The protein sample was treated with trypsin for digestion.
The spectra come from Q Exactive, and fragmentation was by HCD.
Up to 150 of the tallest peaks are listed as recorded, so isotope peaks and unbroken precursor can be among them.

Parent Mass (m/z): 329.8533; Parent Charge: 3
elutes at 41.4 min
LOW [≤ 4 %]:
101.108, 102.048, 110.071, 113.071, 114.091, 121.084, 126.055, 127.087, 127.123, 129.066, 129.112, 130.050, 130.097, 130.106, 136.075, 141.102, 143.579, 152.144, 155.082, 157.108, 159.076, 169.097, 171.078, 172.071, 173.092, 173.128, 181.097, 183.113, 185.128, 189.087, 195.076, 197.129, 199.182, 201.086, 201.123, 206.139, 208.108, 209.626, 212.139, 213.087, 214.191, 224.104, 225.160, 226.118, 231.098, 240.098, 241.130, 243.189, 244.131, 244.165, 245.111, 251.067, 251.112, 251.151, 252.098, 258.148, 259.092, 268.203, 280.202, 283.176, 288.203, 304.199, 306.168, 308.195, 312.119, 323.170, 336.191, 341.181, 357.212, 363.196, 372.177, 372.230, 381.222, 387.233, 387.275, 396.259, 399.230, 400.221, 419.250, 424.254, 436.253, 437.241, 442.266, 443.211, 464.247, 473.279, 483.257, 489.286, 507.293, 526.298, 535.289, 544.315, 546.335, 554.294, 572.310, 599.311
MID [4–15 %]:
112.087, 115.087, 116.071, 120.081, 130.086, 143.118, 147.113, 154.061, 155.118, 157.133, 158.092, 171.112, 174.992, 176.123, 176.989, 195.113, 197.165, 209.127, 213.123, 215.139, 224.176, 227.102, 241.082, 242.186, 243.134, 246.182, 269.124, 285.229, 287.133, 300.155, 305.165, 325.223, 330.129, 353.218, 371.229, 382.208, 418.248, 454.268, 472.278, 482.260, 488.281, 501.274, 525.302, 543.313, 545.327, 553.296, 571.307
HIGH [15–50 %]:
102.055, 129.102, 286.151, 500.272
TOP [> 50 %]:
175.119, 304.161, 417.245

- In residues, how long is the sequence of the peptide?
  8 residues in total.

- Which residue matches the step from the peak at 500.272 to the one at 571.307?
  gap=71.035; residue=alanine (A); residue mass=71.037

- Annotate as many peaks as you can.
  a1	101.108
imm(E)	102.055
imm(R-NH3)	112.087
imm(R)	129.112
y2-H2O(2+)	143.579
y1-H2O	157.108
int AL-CO	157.133
y1-NH3	158.092
int EA-CO	173.092
y1	175.119
y1 iso1	176.123
int AL	185.128
int EA	201.086
y3(2+)	209.127
y3(2+) iso1	209.626
a2	214.191
int IE-CO	215.139
b2-H2O	224.176
b2-NH3	225.160
int EE-CO	231.098
int EE-H2O	241.082
b2	242.186
int IE	243.134
b2 iso1	243.189
int EE	259.092
y2-H2O	286.151
y2-NH3	287.133
y2	304.161
y2 iso1	305.165
y2 iso2	306.168
int EEA-H2O	312.119
int EEA	330.129
b3-H2O	353.218
b3	371.229
int IEE	372.177
b3 iso1	372.230
y3-NH3	400.221
y3	417.245
y3 iso1	418.248
y3 iso2	419.250
int IEEA	443.211
a4	472.278
a4 iso1	473.279
b4-H2O	482.260
y4	488.281
y4 iso1	489.286
b4	500.272
b4 iso1	501.274
a5	543.313
a5 iso1	544.315
b5-H2O	553.296
b5	571.307
b5 iso1	572.310
y5-H2O	599.311

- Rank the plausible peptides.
  KIEEALER
Confidence in the match: 99%

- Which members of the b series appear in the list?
  b2, b3, b4 and b5.

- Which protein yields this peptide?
  Ammonium transporter (NDI2, A0A7G4RNI2), residues 521 to 528.